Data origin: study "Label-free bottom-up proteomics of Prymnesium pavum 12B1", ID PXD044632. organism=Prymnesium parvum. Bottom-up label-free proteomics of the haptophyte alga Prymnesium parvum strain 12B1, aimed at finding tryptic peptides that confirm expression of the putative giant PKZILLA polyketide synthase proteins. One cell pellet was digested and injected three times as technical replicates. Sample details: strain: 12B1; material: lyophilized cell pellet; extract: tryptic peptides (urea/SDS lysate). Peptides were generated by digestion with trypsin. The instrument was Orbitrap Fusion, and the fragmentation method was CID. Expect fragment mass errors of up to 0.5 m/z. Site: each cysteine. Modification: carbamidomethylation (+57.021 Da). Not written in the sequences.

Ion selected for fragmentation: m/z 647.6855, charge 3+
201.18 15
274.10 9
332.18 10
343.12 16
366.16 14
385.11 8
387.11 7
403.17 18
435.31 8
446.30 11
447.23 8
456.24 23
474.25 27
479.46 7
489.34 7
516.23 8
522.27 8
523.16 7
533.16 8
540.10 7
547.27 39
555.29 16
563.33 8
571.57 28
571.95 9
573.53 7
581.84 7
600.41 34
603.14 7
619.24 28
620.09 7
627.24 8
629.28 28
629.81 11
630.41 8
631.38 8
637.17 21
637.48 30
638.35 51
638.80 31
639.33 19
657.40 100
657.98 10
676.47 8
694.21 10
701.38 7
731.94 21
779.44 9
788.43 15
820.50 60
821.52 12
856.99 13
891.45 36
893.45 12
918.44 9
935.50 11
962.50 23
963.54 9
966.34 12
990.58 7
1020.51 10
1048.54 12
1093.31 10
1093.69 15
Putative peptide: VEHINADGVLPLKPDAPR
Chance of being right: 99%
PTMs: none | Calculated mass: 1940.0480 Da | Protein: Ciliary microtubule inner protein 2A-C-like domain-containing protein (AB1Y20_002407, A0AB34JB08) | Species: Prymnesium parvum | Observed mass: 1940.035 Da | Order taken from the database: V1-E2, N5-D7, G8-V9, P11-L12, P14-D15, A16-R18
Ions assigned: 201.18 [a2], 343.12 [y3], 366.16 [b3], 479.46 [b4], 555.29 [y5], 571.95 [y16 3+], 581.84 [y11 2+], 629.81 [b12 2+], 694.21 [b13 2+], 731.94 [y14 2+], 779.44 [b7 or y7-NH3], 788.43 [y15 2+], 856.99 [y16 2+], 893.45 [y8], 935.50 [b9], 1048.54 [b10]